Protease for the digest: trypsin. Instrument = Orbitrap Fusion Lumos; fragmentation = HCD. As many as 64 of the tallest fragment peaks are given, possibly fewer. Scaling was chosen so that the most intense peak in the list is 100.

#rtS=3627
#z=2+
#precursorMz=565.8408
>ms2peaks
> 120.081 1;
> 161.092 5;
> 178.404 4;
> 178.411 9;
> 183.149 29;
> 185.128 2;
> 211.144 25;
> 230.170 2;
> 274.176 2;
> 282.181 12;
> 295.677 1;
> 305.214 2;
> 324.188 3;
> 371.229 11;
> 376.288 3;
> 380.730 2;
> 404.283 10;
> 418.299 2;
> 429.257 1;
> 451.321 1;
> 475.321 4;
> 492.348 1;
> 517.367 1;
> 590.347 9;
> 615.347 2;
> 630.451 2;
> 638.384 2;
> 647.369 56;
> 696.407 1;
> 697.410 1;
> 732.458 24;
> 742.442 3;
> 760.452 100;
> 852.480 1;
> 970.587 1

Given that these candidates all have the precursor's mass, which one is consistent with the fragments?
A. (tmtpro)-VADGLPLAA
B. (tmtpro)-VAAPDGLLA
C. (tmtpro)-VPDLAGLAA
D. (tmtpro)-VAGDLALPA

Best fit: A
Matched b and y ion counts: 9 for A, 2 for B, 4 for C and 5 for D.

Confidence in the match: very high
Peaks accounted for: y2 at 161.092; int. LP-CO at 183.149; int. LA at 185.128; int. LP at 211.144; y3 at 274.176; int. PLA at 282.181; intact tag at 305.214; y4 at 371.229; a1 at 376.288; b1 at 404.283; b2 at 475.321; b3 at 590.347; b4 at 647.369; a5 at 732.458; b5-H2O at 742.442; b5 at 760.452; b7 at 970.587